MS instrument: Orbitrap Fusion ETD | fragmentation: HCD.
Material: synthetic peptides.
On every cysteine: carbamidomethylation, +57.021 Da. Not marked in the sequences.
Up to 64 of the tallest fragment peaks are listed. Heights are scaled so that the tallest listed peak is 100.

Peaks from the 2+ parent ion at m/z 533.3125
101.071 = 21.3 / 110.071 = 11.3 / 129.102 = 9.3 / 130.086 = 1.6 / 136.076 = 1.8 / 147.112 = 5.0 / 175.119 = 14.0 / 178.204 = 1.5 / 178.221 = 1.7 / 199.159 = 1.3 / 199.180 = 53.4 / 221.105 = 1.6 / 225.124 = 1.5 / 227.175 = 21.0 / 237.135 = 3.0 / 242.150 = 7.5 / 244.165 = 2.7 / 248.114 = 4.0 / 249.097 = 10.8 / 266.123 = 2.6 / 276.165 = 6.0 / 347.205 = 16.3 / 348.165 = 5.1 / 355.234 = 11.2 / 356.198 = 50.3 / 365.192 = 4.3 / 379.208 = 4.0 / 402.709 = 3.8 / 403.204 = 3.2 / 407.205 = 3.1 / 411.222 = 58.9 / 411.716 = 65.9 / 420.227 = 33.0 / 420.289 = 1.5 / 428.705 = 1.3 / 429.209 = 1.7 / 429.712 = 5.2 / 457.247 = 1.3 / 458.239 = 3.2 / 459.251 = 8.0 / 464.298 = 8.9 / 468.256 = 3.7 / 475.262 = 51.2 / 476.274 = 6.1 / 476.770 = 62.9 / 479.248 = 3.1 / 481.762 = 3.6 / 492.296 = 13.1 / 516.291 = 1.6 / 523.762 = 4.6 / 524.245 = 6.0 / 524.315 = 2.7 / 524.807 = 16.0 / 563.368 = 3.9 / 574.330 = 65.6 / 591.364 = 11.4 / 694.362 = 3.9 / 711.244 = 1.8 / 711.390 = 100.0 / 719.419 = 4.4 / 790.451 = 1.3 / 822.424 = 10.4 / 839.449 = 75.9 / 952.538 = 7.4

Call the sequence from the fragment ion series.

Taking the precursor at m/z 533.3125 with its charge of 2+, we get a neutral mass of 1064.610 Da.

Stepping through the y ions from the C-terminus, beginning from water plus a proton (19.018):
y1 175.119: +156.101 = R
y2 276.165: +101.046 = T
y3 347.205: +71.040 = A
y4 475.262: +128.057 = Q
y5 574.330: +99.068 = V
y6 711.390: +137.060 = H
y7 839.449: +128.059 = Q
y8 952.538: +113.089 = L/I
From the final y ion to the full peptide (MH+): 113.08 = L/I

The b ladder begins at 1.007 (a proton) and is read from the N-terminus:
b2 227.175: +226.168 = maybe L/I + L/I
b3 355.234: +128.059 = Q
b4 492.296: +137.062 = H
b5 591.364: +99.068 = V
b6 719.419: +128.055 = Q
b7 790.451: +71.032 = A
Subtract the last b ion from the whole peptide (MH+, less water): 257.16 = a gap that may be E + K, or R + T (this step gives no order)

Record: peptide ILQHVQATR, matched; mass 1064.609 Da, calculated. These steps cannot tell L from I.

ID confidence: 0.99
Fragment ions:
711.390  y6
839.449  y7
411.716  y7-NH3^2
574.330  y5
476.770  y8^2
411.222  y7-H2O^2
199.180  a2
475.262  y4
356.198  y6^2
420.227  y7^2
101.071  immonium Q
227.175  b2
347.205  y3
175.119  y1
492.296  b4
591.364  b5
110.071  immonium H
355.234  b3
822.424  y7-NH3
464.298  a4
242.150  internal LQ
952.538  y8
476.274  y4 13C
276.165  y2
719.419  b6
365.192  internal QHV
379.208  internal LQH
563.368  a5
694.362  y6-NH3
468.256  y8-NH3^2
458.239  y4-NH3
237.135  internal HV
266.123  internal QH
457.247  y4-H2O
790.451  b7